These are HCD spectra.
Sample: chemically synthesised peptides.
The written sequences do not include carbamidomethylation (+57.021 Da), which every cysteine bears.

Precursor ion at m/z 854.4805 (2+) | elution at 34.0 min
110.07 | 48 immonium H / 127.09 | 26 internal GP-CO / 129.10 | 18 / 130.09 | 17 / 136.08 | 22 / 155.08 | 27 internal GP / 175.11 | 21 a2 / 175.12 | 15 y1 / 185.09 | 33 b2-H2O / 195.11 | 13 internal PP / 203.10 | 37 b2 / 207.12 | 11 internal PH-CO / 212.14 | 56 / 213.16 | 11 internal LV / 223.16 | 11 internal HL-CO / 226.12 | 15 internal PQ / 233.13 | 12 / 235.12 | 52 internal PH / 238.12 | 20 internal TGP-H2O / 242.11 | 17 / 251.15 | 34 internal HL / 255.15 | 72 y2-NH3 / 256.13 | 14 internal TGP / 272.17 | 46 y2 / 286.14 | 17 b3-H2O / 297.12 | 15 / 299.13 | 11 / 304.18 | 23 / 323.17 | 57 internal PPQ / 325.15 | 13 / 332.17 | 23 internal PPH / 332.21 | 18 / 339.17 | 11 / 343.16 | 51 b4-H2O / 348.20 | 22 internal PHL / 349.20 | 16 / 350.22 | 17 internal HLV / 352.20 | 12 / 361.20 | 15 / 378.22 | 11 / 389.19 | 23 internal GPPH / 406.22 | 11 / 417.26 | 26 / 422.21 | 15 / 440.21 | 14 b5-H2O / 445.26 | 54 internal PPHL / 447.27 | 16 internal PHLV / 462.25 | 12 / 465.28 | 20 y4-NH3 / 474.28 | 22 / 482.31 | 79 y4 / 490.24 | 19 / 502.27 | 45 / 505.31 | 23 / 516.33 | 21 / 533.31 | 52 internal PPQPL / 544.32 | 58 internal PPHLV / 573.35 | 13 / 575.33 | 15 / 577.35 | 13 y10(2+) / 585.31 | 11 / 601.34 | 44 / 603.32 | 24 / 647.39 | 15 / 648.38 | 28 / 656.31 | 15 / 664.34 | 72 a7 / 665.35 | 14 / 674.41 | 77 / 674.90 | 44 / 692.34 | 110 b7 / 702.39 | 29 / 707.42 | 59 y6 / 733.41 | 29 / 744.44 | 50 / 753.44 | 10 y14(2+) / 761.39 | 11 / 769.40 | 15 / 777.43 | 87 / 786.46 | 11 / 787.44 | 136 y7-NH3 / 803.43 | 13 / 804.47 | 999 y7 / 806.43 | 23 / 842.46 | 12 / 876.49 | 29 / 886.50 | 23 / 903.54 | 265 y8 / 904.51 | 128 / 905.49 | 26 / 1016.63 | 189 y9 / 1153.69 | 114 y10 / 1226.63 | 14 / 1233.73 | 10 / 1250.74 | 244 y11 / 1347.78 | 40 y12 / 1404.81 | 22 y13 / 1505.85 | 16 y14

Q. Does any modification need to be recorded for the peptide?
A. No modifications to list.

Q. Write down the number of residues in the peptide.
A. Its length is 16 residues.

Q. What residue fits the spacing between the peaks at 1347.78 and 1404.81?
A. The interval measures 57.03 and matches glycine (G), residue mass 57.02.

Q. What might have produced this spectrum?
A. TTTGPPHLVPPQPLPR (confidence 0.99)

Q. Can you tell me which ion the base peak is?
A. The ion observed at m/z 804.47 is y7. It represents the last 7 residues (PPQPLPR), charge 1+.

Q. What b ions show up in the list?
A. b2 and b7.

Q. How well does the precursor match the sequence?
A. Calculation gives m/z 854.4807, hence an error of -0.2 ppm.

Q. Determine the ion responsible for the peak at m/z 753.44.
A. At m/z 753.44: y14(2+), corresponding to the last 14 residues (TGPPHLVPPQPLPR), charge 2+.